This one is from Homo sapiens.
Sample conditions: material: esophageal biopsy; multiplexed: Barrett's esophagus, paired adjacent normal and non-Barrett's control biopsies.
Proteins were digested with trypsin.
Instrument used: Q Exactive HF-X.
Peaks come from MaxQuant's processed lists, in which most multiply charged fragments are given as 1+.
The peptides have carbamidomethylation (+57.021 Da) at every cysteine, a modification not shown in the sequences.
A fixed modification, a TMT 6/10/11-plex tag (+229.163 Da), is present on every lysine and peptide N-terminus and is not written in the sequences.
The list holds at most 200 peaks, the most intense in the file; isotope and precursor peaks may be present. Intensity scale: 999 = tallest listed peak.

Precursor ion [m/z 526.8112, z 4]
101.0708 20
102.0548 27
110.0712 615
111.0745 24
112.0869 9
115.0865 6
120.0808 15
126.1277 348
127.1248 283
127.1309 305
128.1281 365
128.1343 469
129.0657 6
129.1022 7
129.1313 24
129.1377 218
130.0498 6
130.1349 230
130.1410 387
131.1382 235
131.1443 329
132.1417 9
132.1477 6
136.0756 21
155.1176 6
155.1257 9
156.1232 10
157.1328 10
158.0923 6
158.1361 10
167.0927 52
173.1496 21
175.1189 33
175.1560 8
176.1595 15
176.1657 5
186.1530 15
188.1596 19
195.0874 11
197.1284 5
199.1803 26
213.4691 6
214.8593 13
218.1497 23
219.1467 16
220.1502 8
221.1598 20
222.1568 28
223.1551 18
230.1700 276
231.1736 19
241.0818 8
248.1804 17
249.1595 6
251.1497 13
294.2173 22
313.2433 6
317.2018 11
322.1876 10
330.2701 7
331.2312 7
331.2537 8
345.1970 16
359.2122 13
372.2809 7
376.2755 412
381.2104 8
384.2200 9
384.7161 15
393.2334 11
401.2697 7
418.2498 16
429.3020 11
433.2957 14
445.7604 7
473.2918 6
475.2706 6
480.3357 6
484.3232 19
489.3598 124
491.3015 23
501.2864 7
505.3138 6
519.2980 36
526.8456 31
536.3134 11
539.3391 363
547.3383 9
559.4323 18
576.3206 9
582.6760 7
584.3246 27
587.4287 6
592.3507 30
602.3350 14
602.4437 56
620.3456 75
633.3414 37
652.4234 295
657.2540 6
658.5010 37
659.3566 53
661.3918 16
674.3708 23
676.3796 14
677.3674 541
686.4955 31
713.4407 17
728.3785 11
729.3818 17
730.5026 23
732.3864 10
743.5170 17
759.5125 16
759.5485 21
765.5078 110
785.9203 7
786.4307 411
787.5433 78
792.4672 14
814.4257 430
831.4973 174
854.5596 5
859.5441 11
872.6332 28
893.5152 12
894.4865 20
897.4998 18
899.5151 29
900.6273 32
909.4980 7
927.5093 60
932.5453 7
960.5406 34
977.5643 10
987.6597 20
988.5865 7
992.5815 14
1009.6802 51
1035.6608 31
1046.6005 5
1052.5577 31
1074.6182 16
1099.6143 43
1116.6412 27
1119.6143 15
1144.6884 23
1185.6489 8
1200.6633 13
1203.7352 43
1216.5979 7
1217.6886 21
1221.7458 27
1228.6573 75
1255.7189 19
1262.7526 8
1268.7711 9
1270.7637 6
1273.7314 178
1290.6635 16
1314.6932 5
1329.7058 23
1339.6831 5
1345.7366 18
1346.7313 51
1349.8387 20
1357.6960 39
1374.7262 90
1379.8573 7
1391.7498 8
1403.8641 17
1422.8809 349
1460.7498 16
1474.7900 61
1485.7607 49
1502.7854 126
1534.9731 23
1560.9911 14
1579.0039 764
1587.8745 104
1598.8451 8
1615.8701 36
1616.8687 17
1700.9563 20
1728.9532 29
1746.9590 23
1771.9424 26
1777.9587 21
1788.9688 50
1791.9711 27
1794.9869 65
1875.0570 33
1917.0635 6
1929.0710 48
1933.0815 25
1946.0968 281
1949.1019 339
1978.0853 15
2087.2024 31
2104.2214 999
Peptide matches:
1. EKDEREEQLIK [almost certain]
Modified residues: only the fixed ones
Elemental formula: C83[13C]12H161N20[15N]3O29
Calculated mass: 2103.2144 Da
Share of listed intensity explained: 48%
Order not shown by the fragments: K2-D3
Marked peaks: 2104.2214 [p]; 128.1343 [reporter]; 376.2755 [y1]; 130.1410 [reporter]; 128.1281 [reporter]; 126.1277 [reporter]; 131.1443 [reporter]; 127.1309 [reporter]; 127.1248 [reporter]; 230.1700 [cleaved tag]; 131.1382 [reporter]; 130.1349 [reporter]; 129.1377 [reporter]; 1273.7314 [y8]; 831.4973 [b3]; 1502.7854 [b8]; 489.3598 [y2]; 1587.8745 [a9]; 1374.7262 [b7]; 1228.6573 [b6-NH3]; 1474.7900 [a8]; 602.4437 [y3]; 1346.7313 [a7]; 1485.7607 [b8-NH3]; 1099.6143 [b5-NH3]; 1357.6960 [b7-NH3]; 1615.8701 [b9]; 960.5406 [b4]; 1728.9532 [b10]; 1116.6412 [b5]; 102.0548 [imm E]; 129.1313 [reporter]; 730.5026 [y4]; 1144.6884 [y7]; 101.0708 [imm Q]; 1700.9563 [a10]; 1255.7189 [y8-H2O]; 231.1736 [cleaved tag iso1]; 1616.8687 [b9 iso1]; 359.2122 [b1]; 859.5441 [y5]; 112.0869 [imm R-NH3]; 132.1417 [reporter iso1]; 1598.8451 [b9-NH3]; 988.5865 [y6]; 932.5453 [a4]; 582.6760 [y10+++]; 132.1477 [reporter iso1]